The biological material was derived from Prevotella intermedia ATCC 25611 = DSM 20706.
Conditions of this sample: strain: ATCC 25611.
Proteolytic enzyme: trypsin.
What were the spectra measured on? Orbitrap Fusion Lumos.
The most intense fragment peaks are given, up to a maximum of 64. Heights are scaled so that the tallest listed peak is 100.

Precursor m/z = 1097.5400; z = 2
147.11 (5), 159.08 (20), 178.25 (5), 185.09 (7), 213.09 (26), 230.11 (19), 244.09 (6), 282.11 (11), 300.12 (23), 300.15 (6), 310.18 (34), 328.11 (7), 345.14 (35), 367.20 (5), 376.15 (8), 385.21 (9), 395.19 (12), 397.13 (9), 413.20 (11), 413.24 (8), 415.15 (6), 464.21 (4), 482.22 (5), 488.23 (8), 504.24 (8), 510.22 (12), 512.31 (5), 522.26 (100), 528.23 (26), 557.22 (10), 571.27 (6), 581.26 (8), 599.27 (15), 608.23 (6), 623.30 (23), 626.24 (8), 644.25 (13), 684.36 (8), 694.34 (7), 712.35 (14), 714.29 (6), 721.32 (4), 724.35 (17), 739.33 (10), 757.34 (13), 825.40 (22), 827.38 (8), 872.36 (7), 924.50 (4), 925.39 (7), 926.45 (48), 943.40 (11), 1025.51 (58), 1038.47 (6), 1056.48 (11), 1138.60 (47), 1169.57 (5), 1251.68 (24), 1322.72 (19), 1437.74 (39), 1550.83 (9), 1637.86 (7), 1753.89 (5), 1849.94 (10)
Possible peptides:
1. TGADPDSIDALIVTTTTPDYK | firm, 99%
Mods: none
Formula: C95H152N22O37
Calculated monoisotopic mass: 2193.0689 Da
Share of listed intensity explained: 84%
Bonds covered: 17 of 20
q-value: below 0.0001
Precursor neutral mass: 2193.065 Da
Stretches of unproven order: T1-G2, P5-D6, P18-D19
Annotated peaks:
147.11 → y1
159.08 → b2
185.09 → internal DP-CO
213.09 → internal DP
230.11 → b3
244.09 → internal GAD
282.11 → internal PDS-H2O
300.12 → internal PDS
300.15 → internal IDA
310.18 → y2
328.11 → internal DPD
345.14 → b4
376.15 → internal PDY
413.20 → internal PDSI
413.24 → internal IDAL
415.15 → internal DPDS
504.24 → y4-H2O
522.26 → y4
528.23 → internal PDSID
557.22 → b6
599.27 → internal PDSIDA
623.30 → y5
626.24 → b7-H2O
644.25 → b7
724.35 → y6
739.33 → b8-H2O
757.34 → b8
825.40 → y7
872.36 → b9
925.39 → b10-H2O
926.45 → y8
943.40 → b10
1025.51 → y9
1038.47 → b11-H2O
1056.48 → b11
1138.60 → y10
1169.57 → b12
1251.68 → y11
1322.72 → y12
1437.74 → y13
1550.83 → y14
1637.86 → y15
1849.94 → y17